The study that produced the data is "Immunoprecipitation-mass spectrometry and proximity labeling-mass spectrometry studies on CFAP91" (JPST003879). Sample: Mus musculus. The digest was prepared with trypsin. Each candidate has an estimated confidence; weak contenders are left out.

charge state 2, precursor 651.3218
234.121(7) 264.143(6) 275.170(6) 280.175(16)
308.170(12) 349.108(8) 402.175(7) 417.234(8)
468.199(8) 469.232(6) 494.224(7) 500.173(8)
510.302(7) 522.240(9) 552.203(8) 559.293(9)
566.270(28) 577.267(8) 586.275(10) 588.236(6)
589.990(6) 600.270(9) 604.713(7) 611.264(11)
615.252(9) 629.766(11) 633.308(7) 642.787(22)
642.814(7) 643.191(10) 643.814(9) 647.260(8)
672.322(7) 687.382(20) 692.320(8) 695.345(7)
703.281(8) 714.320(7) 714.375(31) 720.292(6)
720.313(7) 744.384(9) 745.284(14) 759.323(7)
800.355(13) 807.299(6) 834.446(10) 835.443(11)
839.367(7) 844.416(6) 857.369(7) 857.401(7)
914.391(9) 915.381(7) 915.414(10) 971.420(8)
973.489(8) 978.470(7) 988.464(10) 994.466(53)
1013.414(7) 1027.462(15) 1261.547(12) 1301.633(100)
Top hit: [Carbamidomethyl]-IHC[Carbamidomethyl]FQGNIQK
Confidence: medium
Next best: n/a
Precursor neutral mass: 1300.629 Da
What each peak is: precursor at 1301.633 | y8 at 994.466 | y9(2+) at 566.270 | y6 at 687.382 | a2 at 280.175 | b8 at 1027.462 | b6 at 800.355 | b2 at 308.170 | y7 M+1 at 835.443 | y7 at 834.446 | b7 at 914.391 | b3 at 468.199 | precursor-NH3(2+) at 642.814 | y2 at 275.170